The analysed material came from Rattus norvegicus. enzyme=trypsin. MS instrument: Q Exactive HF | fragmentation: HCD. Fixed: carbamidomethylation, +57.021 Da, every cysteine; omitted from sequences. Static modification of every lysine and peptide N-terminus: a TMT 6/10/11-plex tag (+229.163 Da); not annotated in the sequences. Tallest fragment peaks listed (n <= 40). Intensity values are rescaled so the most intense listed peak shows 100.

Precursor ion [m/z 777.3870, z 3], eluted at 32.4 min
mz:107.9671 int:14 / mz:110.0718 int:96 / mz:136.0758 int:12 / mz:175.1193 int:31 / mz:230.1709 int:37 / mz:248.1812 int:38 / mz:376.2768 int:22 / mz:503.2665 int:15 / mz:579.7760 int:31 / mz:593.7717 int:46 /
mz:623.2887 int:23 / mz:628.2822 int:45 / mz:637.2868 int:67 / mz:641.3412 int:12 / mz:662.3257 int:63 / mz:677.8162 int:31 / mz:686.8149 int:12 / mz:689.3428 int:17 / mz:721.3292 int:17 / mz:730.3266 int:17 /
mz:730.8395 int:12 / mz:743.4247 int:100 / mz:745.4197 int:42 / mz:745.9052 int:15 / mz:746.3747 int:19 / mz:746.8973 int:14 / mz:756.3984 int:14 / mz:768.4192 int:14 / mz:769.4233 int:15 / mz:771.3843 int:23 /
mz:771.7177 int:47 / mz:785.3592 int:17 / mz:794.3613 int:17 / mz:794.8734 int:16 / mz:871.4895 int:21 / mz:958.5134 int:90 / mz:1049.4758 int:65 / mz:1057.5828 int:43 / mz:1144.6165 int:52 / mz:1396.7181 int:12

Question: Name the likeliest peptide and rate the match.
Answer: DSAWGTSDHSVSQPIMVQR
Reliability: secure, 99%
Other contenders: nothing close

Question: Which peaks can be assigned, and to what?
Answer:
110.0718,imm(H)
175.1193,y1+
230.1709,cleaved tag
503.2665,b3+
593.7717,b9++
628.2822,b10-H2O++
637.2868,b10++
641.3412,y11++
677.8162,b11-H2O++
686.8149,b11++
689.3428,b4+
721.3292,b12-H2O++
743.4247,y6+
746.3747,b5+
771.3843,parent-H2O+++
771.7177,parent-NH3+++
785.3592,b13-H2O++
794.3613,b13++
871.4895,y7+
958.5134,y8+
1049.4758,b8+
1057.5828,y9+
1144.6165,y10+

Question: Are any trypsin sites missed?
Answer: The peptide contains none.

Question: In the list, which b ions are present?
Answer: b3, b4, b5, b8, b9, b10, b11 and b13.